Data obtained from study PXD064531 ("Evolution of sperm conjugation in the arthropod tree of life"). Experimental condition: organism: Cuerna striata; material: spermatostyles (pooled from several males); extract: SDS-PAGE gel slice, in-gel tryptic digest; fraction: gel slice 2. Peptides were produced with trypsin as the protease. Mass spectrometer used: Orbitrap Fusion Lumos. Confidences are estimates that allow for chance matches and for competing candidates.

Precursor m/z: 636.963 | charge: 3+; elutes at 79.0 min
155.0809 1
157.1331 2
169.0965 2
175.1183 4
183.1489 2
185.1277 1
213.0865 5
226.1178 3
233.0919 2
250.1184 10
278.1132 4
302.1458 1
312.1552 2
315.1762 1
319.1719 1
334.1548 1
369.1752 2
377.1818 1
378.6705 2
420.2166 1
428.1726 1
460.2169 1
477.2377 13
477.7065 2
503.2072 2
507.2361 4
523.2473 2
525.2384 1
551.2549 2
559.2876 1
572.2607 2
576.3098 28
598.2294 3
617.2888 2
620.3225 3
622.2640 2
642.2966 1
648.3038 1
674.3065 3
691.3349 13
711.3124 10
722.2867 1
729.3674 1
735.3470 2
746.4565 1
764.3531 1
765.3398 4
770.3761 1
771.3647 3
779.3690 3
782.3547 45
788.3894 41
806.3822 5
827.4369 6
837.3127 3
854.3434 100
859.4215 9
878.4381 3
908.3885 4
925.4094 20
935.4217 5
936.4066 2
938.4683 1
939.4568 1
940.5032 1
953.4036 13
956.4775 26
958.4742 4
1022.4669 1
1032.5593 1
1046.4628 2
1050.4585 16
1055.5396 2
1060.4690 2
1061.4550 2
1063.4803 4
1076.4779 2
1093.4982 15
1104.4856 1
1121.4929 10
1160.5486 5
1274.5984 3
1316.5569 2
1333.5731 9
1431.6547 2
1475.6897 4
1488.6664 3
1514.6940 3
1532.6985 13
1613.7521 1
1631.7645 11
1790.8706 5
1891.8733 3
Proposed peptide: NYVGPGIDVPAPDVGTSGR and a calcium ion in place of two protons (+37.947 Da), position not fixed by the fragments (90%)
Precursor neutral mass: 1907.867 Da
Explained peaks: internal GP 155.0809; internal PA 169.0965; y1 175.1183; internal PD 213.0865; a2 250.1184; b2 278.1132; y3-NH3 302.1458; internal PDV 312.1552; y3 319.1719; internal PDVG 369.1752; b3 377.1818; y4 420.2166; y5-NH3 460.2169; y5 477.2377; y6-NH3 559.2876; y6 576.3098; y7-NH3 674.3065; y7 691.3349; y8-H2O 770.3761; y8-NH3 771.3647; y8 788.3894; b8-NH3 837.3127; y9 859.4215; a9 925.4094; y10-H2O 938.4683; y10-NH3 939.4568; b9 953.4036; y10 956.4775; a10 1022.4669; b10 1050.4585; y11 1055.5396; a11 1093.4982; b11 1121.4929; b13-NH3 1316.5569; b13 1333.5731; y15 1475.6897; y16-H2O 1514.6940; y16 1532.6985; y17-H2O 1613.7521; y17 1631.7645